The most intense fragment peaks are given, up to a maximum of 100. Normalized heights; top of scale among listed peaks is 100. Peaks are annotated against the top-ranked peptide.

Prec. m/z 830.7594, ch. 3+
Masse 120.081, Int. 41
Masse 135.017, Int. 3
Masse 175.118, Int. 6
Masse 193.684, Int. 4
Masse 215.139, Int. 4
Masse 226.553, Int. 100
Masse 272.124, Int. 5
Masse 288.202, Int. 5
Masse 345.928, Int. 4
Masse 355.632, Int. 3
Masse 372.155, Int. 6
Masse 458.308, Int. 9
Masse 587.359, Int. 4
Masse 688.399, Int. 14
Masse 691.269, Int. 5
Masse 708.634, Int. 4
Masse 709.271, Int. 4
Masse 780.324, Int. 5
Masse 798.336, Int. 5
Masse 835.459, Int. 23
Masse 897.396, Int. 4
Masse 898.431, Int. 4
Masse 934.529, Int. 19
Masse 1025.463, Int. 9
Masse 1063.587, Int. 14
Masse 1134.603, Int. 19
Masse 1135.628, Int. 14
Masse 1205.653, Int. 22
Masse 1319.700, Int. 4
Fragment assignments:
- F immonium, 120.081
- y7, 835.459
- y11, 1205.653
- y10, 1134.603
- y8, 934.529
- y6, 688.399
- y9, 1063.587
- y4, 458.308
- b10, 1025.463
- b3-H2O, 372.155
- y1, 175.118
- b7-H2O, 780.324
- b7, 798.336
- int AAE, 272.124
- y2, 288.202
- b8, 897.396
- y5, 587.359
- a2, 215.139
Candidates:
#1 EIM(+15.99)SSYAVAGFIAAEVFTEGLIR, 99%
PTMs: oxidation on M3
Elemental formula: C113H176N26O35S
Mass error: +2.1 ppm
Matched intensity: 59%
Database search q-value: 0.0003
Protein's organism: Fervidobacterium pennivorans
Observed mass: 2489.256 Da
Stretches of unproven order: E1-A7, A9-G10, F11-I12, G20-L21

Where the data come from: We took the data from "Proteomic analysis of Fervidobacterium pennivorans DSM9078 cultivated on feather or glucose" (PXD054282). The sample comes from Fervidobacterium pennivorans DSM 9078. Sample conditions: strain: DSM 9078; genome: CP003260. Cleavage enzyme: trypsin. Measurements were performed with Orbitrap Exploris 480 as the instrument.